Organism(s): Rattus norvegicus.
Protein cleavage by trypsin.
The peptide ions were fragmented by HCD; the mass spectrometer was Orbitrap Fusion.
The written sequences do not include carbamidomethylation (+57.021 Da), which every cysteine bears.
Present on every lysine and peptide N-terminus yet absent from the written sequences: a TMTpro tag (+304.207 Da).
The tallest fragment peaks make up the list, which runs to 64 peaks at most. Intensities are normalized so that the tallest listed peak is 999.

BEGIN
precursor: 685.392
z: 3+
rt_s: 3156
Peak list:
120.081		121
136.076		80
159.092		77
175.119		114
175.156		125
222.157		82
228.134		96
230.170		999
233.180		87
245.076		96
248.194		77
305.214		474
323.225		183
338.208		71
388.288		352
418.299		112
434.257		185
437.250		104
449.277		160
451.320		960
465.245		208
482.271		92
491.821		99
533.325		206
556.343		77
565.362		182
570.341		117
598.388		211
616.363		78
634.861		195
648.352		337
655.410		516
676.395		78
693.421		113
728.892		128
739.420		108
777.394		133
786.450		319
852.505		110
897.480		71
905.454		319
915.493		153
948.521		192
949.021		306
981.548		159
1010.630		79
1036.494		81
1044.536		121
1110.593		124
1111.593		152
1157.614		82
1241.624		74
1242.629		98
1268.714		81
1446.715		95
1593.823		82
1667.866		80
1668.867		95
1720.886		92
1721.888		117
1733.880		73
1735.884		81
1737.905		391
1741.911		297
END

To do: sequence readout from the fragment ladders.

Given a precursor m/z of 685.392 and a charge of 3+, the neutral mass equals 2053.154 Da.

For the y series, read from the C-terminus and start from water plus a proton (19.018):
y1 451.320: +432.302 = K(+304.21)
y2 598.388: +147.068 = F
y3 655.410: +57.022 = G
y4 786.450: +131.040 = M
y5 915.493: +129.043 = E
y6 1044.536: +129.043 = E
y7 1157.614: +113.078 = L/I
The last y ion falls 896.55 short of MH+, which corresponds to a gap that may be C(+57.02) + K(+304.21), after taking off the terminal +304.21 (this step gives no order)

b series | from N-terminus | start H+ (1.007):
b1 465.245: +464.238 = C(+57.02) with the terminal +304.21
b3 1010.630: +545.385 = a gap that may be K(+304.21) + L/I (this step gives no order)
b5 1268.714: +258.084 = maybe E + E

Given the precursor mass, the b ion at 465.245 and the y ion at 1157.614 break bonds that are 432.31 apart: K(+304.21)

Peptide match CKLEEMGFK; calc. mass 2053.152 Da. These steps cannot tell L from I.

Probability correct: 99%
Identified fragments: 451.32 [y1+]; 655.41 [y3+]; 305.21 [cleaved tag]; 786.45 [y4+]; 598.39 [y2+]; 465.25 [b1+]; 634.86 [b5++]; 449.28 [b2++]; 915.49 [y5+]; 728.89 [b7++]; 1044.54 [y6+]; 120.08 [imm(F)]; 570.34 [b4++]; 437.25 [a1+]; 1157.61 [y7+]; 1268.71 [b5+]; 1010.63 [b3+]; 897.48 [y5-H2O+]